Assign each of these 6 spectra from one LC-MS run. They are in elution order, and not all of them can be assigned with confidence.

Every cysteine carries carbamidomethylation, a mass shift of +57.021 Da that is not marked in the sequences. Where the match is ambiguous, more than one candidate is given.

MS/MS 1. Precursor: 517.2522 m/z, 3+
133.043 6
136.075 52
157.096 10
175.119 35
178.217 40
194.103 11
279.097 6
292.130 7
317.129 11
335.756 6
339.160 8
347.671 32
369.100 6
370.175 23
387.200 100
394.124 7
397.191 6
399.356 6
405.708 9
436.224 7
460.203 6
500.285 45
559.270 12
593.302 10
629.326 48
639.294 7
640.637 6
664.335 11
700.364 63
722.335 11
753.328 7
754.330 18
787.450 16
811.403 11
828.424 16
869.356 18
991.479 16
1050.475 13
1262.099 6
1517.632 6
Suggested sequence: VGCK(gg)YQAEIPDR
Chance of being right: 99%
Formula: C65H104N20O22S
Theoretical neutral mass: 1548.7355 Da
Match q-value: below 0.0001
Protein match: Metastasis-associated protein MTA2 (MTA2, O94776)
Observed mass: 1548.735 Da
Assigned peaks:
| m/z | ion |
|---|---|
| 175.119 | y1+ +R |
| 387.200 | y3+ +PD |
| 194.103 | y3++ |
| 500.285 | y4+ +I |
| 629.326 | y5+ +E |
| 700.364 | y6+ +A |
| 828.424 | y7+ +Q |
| 991.479 | y8+ +Y |
| 157.096 | b2+ +VG |
| 317.129 | b3+ +C |
| 559.270 | b4+ +K(gg) |
| 722.335 | b5+ +Y |
| 1050.475 | b8+ +QAE |
| 370.175 | y3-NH3+ |
| 811.403 | y7-NH3+ |
| 405.708 | y7-H2O++ |
| 292.130 | internal-YQ |
| 133.043 | immonium C(cam) |
| 136.075 | immonium Y |

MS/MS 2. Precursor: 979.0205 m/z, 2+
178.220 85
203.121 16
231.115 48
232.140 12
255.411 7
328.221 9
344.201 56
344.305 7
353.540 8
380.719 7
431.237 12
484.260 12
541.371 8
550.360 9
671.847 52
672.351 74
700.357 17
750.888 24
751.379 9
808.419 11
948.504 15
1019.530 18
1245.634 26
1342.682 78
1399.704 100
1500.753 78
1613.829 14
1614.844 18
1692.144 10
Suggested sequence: MVIITGPPEAQFK(gg)AQGR
Chance of being right: 99%
Formula: C86H141N25O25S
Theoretical neutral mass: 1956.0251 Da
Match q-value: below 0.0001
Observed mass: 1956.026 Da
Assigned peaks:
| m/z | ion |
|---|---|
| 232.140 | y2+ +GR |
| 431.237 | y4+ +AQ |
| 948.504 | y7+ +QFK(gg) |
| 1019.530 | y8+ +A |
| 1245.634 | y10+ +PE |
| 1342.682 | y11+ +P |
| 671.847 | y11++ |
| 1399.704 | y12+ +G |
| 700.357 | y12++ |
| 1500.753 | y13+ +T |
| 750.888 | y13++ |
| 1613.829 | y14+ +I |
| 231.115 | b2+ +MV |
| 344.201 | b3+ +I |
| 203.121 | a2+ |
| 328.221 | internal-IIT |
| 672.351 | y11++ 13C |
| 1614.844 | y14+ 13C |

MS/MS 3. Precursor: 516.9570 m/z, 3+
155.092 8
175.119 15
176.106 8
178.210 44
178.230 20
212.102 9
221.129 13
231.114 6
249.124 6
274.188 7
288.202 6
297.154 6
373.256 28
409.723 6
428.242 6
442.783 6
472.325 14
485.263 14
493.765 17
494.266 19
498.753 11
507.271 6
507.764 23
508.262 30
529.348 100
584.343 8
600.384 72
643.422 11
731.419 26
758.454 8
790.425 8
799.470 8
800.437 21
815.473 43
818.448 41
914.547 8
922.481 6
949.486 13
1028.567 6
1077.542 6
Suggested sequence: LK(gg)EVFSMAGVVVR
Chance of being right: 99%
Formula: C69H117N19O19S
Theoretical neutral mass: 1547.8494 Da
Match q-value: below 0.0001
Protein match: Heterogeneous nuclear ribonucleoprotein M (HNRNPM, P52272)
Observed mass: 1547.849 Da
Assigned peaks:
| m/z | ion |
|---|---|
| 175.119 | y1+ +R |
| 274.188 | y2+ +V |
| 373.256 | y3+ +V |
| 472.325 | y4+ +V |
| 529.348 | y5+ +G |
| 600.384 | y6+ +A |
| 584.343 | b4+ |
| 731.419 | b5+ +F |
| 818.448 | b6+ +S |
| 409.723 | b6++ |
| 949.486 | b7+ +M |
| 1077.542 | b9+ +AG |
| 800.437 | b6-H2O+ |

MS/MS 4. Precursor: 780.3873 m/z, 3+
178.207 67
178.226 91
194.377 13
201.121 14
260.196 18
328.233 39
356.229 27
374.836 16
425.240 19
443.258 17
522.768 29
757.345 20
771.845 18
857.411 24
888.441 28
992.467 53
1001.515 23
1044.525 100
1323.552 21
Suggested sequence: K(gg)IAAEYYDNLPHYNSWIK
Chance of being right: 60%
Observed mass: 2338.140 Da
Assigned peaks:
| m/z | ion |
|---|---|
| 260.196 | y2+ +IK |
| 1044.525 | y8+ |
| 522.768 | y8++ |
| 992.467 | y16++ |
| 356.229 | b2+ +K(gg)I |
| 328.233 | a2+ |

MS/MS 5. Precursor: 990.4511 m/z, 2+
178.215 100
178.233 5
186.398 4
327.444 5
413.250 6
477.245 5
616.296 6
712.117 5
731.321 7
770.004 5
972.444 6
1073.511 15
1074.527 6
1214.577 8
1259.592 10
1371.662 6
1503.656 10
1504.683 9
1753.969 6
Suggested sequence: SFK(gg)DEWTQLDMFYR
Chance of being right: 90%
Formula: C90H126N22O27S
Theoretical neutral mass: 1978.8883 Da
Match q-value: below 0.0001
Protein match: L-aminoadipate-semialdehyde dehydrogenase-phosphopantetheinyl transferase (AASDHPPT, Q9NRN7)
Observed mass: 1978.888 Da
Assigned peaks:
| m/z | ion |
|---|---|
| 616.296 | y4+ |
| 731.321 | y5+ +D |
| 1073.511 | y8+ +TQL |
| 1259.592 | y9+ +W |
| 1503.656 | y11+ +DE |
| 477.245 | b3+ +SFK(gg) |

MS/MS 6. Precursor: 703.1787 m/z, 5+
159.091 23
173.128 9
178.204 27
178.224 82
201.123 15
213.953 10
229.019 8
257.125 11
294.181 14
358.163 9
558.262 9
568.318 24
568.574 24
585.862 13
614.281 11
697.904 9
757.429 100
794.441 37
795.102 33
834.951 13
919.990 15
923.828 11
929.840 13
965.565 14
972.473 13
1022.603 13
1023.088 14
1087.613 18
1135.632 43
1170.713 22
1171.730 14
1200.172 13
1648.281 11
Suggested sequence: GAQVEEIWSLEPENFEK(gg)LKPVHGLIFLFK
Chance of being right: 50%
Alternatives: GAQVEEIWSLEPENFEKLK(gg)PVHGLIFLFK (prob. 40%)
Protein match: Ubiquitin carboxyl-terminal hydrolase isozyme L5 (UCHL5, Q9Y5K5)
Observed mass: 3510.857 Da
Assigned peaks, taking the likeliest candidate:
| m/z | ion |
|---|---|
| 294.181 | y2+ +FK |
| 1170.713 | y10+ |
| 585.862 | y10++ |
| 965.565 | y15++ |
| 1022.603 | y16++ +N |
| 1135.632 | y18++ +PE |
| 757.429 | y18+++ |
| 1200.172 | y19++ +E |
| 257.125 | b3+ +GAQ |
| 614.281 | b6+ +VEE |
| 358.163 | internal-VEE |
| 558.262 | internal-EEIW |
| 159.091 | immonium W |

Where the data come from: Organism of origin: Homo sapiens. Recorded for this sample: strain: HEK293T; material: cells; genotype: mysterin wild type overexpression; extract: K-ε-GG ubiquitin remnant peptide enrichment. The digesting enzyme was trypsin. The instrument in this experiment was Orbitrap Fusion Lumos; ions were fragmented by HCD.